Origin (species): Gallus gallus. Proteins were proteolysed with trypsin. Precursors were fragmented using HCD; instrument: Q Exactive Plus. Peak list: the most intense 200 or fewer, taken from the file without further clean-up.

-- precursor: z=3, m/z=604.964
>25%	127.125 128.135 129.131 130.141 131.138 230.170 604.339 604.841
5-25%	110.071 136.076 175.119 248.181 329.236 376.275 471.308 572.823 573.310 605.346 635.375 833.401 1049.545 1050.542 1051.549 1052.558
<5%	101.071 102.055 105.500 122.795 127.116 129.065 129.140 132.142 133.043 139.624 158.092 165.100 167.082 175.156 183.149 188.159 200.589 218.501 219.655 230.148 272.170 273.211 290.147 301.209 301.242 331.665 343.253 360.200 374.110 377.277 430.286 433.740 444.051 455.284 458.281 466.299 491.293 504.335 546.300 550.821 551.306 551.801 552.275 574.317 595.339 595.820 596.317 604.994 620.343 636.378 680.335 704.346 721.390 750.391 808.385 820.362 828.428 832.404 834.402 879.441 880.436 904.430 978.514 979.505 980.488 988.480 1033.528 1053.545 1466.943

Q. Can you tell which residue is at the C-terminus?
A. Arginine, symbol R.

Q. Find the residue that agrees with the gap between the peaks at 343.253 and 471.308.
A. A gap of 128.055 fits glutamine (Q), residue mass 128.059.

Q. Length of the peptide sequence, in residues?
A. 13 amino acid residues.

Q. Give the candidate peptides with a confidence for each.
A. [TMT6plex]-IQC[Carbamidomethyl]SDATQQYVDR - 0.99

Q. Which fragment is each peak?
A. immonium Q at 101.071; reporter at 127.125; reporter at 128.135; reporter at 129.131; reporter at 129.140; reporter at 130.141; reporter at 131.138; reporter iso1 at 132.142; immonium C(cam) at 133.043; immonium Y at 136.076; y1-NH3 at 158.092; y1 at 175.119; whole tag at 230.170; y2 at 290.147; y5-H2O(2+) at 331.665; b1 at 343.253; b2 at 471.308; y4 at 552.275; y5 at 680.335; y6 at 808.385; b5 at 833.401; b5 iso1 at 834.402; b6 at 904.430; y8 at 980.488; b7-NH3 at 988.480

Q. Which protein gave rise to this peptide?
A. heme oxygenase (biliverdin-producing) (HMOX2, A0A8V0YZF8), residues 124 to 136.

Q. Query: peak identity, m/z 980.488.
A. Ion y8 is the peak at m/z 980.488: the last 8 residues (ATQQYVDR), charge 1+.

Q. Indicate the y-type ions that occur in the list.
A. y1, y2, y4, y5, y6 and y8.

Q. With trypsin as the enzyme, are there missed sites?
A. No missed sites.